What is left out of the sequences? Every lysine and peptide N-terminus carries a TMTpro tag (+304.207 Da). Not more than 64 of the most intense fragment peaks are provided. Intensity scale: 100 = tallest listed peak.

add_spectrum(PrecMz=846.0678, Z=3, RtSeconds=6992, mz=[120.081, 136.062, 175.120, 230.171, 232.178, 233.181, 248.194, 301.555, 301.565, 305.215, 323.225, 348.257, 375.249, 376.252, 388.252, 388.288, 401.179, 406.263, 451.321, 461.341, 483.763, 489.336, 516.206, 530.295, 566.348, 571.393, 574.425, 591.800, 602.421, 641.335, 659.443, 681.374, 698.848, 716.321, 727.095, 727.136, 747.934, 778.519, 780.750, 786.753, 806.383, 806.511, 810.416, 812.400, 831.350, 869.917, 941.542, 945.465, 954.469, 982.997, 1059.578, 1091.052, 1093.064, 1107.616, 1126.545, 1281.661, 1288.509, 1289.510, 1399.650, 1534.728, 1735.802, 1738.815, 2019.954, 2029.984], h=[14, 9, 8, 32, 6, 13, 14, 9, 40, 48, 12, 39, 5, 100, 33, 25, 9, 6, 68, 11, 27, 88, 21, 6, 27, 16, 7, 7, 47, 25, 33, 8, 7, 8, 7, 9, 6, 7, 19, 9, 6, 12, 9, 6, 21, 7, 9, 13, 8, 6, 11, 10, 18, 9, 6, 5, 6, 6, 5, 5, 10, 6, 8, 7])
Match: ALLGFS(ph)S(ph)DVTDREDDK
Probability: 99%
Modified residues: phosphorylation on S6 and phosphorylation on S7; Elemental formula: C90[13C]14H170N22[15N]4O42P2; Calculated mass: 2535.1792 Da; Precursor error: +0.9 ppm; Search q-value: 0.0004; Source protein: Striatin (Strn, O55106); Residues whose order the peaks leave open: T10-D11
Peak labels:
* 451.321 = y(1)
* 566.348 = y(2)
* 681.374 = y(3)
* 810.416 = y(4)
* 483.763 = y(5)^2
* 591.800 = y(7)^2
* 1281.661 = y(8)
* 641.335 = y(8)^2
* 698.848 = y(9)^2
* 376.252 = b(1)
* 489.336 = b(2)
* 602.421 = b(3)
* 659.443 = b(4)
* 806.511 = b(5)
* 348.257 = a(1)
* 461.341 = a(2)
* 574.425 = a(3)
* 778.519 = a(5)
* 401.179 = internal-DRE
* 516.206 = internal-DRED
* 120.081 = immonium F
* 305.215 = intact tag

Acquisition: The biological source of the sample is Mus musculus. The sample: material: brain. Enzyme: trypsin. MS instrument: Q Exactive HF | fragmentation: HCD.